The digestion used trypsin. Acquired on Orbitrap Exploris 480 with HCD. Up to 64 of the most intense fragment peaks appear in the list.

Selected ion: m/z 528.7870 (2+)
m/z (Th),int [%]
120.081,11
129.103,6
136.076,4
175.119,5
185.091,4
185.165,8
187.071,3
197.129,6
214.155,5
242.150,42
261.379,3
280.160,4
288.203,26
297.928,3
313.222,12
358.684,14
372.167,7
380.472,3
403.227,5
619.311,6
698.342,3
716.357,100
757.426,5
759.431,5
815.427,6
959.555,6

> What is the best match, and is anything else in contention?
AGLVPTDDIR [confident, 99%]

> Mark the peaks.
716.357 y6+; 242.150 b3+; 288.203 y2+; 358.684 y6++; 197.129 internal-VP; 619.311 y5+; 815.427 y7+; 214.155 a3+; 175.119 y1+; 403.227 y3+; 698.342 y6-H2O+

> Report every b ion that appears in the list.
b3.